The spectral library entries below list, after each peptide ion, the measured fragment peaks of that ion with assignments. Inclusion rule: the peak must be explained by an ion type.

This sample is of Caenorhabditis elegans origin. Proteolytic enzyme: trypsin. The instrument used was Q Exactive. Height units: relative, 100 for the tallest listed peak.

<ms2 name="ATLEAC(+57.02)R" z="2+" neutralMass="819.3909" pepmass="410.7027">
<m_z>102.055 145.097 155.081 158.092 173.092 175.118 187.144 197.129 215.139 243.132 268.167 318.124 335.149 389.157 406.187 517.217 535.229 648.313 749.362</m_z>
<ab>2 31 8 3 23 14 24 6 16 7 5 11 9 4 61 8 100 87 8</ab>
<annotation>"Imm-E" "a_2" "b_2-H2O" "y_1-NH3" "b_2" "y_1" "internal-TL-CO" "internal-TL-H2O" "internal-TL" "internal-LE" "b_3-H2O" "y_2-NH3" "y_2" "y_3-NH3" "y_3" "y_4-H2O" "y_4" "y_5" "y_6"</annotation>
</ms2>
Probability correct: 99%

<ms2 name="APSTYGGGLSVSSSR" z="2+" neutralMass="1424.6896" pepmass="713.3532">
<m_z>136.075 141.102 157.096 167.080 169.097 175.118 185.092 201.123 238.118 256.130 268.129 286.140 339.167 349.185 357.176 436.215 502.233 535.278 576.783 622.314 668.829 677.834 704.345 792.420 849.441 889.443 906.463 1069.527 1170.574 1257.605</m_z>
<ab>11 27 2 3 21 8 9 3 4 7 12 4 14 4 8 14 4 6 4 18 4 24 6 16 27 4 100 56 20 38</ab>
<annotation>"Imm-Y" "a_2" "internal-PS-CO" "internal-PS-H2O" "b_2" "y_1" "internal-PS" "internal-LS" "b_3-H2O" "b_3" "internal-PST-H2O" "internal-PST" "b_4-H2O" "y_3" "b_4" "y_4" "b_5-H2O" "y_5" "y_12-H2O++" "y_6" "y_14-H2O++" "y_14++" "precursor-H2O++" "y_8" "y_9" "y_10-NH3" "y_10" "y_11" "y_12" "y_13"</annotation>
</ms2>
Probability correct: 99%